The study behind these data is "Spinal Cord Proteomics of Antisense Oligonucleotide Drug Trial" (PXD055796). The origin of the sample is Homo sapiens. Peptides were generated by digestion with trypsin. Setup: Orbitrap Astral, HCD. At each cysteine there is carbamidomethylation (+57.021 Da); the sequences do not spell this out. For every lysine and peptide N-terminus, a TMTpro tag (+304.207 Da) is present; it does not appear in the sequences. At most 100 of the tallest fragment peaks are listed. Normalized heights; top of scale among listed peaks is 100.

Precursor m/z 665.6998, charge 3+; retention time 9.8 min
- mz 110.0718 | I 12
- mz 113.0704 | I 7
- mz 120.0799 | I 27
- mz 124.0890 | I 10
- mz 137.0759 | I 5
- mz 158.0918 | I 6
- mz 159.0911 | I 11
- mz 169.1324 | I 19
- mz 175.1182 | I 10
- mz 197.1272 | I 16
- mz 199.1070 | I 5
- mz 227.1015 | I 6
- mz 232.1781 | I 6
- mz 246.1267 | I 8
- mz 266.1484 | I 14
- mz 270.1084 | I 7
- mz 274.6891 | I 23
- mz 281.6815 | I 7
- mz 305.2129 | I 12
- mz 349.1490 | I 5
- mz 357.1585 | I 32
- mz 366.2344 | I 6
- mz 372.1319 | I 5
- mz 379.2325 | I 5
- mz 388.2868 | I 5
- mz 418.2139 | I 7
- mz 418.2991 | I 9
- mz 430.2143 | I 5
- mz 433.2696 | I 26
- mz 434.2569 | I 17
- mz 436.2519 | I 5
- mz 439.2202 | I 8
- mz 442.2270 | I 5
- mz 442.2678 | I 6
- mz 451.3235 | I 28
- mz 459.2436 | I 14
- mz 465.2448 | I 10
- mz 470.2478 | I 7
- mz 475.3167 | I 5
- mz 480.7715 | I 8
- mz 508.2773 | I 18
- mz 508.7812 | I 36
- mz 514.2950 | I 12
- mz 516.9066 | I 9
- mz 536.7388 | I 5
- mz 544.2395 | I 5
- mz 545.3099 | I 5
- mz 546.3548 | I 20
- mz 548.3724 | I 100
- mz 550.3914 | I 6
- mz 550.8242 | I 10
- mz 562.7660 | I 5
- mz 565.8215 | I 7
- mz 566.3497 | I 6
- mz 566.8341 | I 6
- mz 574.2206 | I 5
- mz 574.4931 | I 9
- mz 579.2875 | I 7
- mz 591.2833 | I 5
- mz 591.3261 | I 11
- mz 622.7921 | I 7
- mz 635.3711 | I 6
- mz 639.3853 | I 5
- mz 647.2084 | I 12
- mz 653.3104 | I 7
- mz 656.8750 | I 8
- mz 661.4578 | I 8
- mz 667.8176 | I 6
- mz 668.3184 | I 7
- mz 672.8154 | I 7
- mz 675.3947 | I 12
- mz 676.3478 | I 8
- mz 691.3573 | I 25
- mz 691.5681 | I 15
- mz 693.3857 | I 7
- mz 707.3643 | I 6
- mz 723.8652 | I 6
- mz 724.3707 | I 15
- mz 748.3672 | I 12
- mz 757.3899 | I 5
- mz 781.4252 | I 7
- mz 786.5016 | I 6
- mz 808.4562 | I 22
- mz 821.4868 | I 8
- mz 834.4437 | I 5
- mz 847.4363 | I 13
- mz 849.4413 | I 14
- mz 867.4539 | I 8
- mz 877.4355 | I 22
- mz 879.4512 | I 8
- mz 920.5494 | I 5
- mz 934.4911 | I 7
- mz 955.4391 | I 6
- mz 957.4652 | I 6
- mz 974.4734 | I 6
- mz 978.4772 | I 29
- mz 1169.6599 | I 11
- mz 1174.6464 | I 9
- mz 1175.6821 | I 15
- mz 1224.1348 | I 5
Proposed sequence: EGEAWTPVCLPK (confidence 99%)
Formula: C78[13C]14H145N17[15N]4O25S
Theoretical neutral mass: 1994.0792 Da
Mass error: -0.8 ppm
Matched intensity: 32%
Bond coverage: 9 of 11
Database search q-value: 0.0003
From protein: Vacuolar fusion protein MON1 homolog A (MON1A, Q86VX9)
Protein positions: 457-468
Species: Homo sapiens
Precursor neutral mass: 1994.078 Da
Assigned peaks: 548.3724: y2, 357.1585: int. PVC, 978.4772: b6, 451.3235: y1, 691.3573: b4, 274.6891: y2++, 877.4355: b5, 434.2569: b1, 849.4413: a5, 305.2129: cleaved tag, 159.0911: W immonium, 550.8242: y7-H2O++, 821.4868: y4, 661.4578: y3, 781.4252: y11++, 920.5494: y5